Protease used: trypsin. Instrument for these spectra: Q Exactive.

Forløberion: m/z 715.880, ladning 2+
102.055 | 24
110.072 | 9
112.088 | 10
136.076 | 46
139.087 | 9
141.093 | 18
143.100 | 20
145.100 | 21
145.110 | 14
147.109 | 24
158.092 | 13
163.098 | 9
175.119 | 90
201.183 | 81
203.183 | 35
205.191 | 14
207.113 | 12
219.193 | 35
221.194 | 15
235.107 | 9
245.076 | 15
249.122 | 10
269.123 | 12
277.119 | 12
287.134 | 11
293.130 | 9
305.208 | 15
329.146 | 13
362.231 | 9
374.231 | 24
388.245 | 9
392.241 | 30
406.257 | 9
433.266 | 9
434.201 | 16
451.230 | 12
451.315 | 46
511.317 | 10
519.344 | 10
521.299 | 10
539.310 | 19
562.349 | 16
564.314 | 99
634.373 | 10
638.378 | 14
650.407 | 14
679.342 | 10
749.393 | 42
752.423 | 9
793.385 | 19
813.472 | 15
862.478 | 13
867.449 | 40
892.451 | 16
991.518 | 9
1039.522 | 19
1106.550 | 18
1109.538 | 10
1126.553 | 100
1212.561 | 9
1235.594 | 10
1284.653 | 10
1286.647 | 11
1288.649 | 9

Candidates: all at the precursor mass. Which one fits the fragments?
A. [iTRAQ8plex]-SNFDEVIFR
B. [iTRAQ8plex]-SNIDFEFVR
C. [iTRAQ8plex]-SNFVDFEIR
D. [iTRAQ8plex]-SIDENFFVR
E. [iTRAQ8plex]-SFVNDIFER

[iTRAQ8plex]-SFVNDIFER (E).

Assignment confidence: secure
Assignments: immonium E 102.055, immonium R-NH3 112.088, y1-NH3+ 158.092, y1+ 175.119, y2-NH3+ 287.134, internal VND 329.146, b1+ 392.241, y3-NH3+ 434.201, y3+ 451.230, a2+ 511.317, b2-H2O+ 521.299, b2+ 539.310, y4+ 564.314, b3+ 638.378, y5+ 679.342, b4+ 752.423, y6+ 793.385, b5+ 867.449, y7+ 892.451, y8+ 1039.522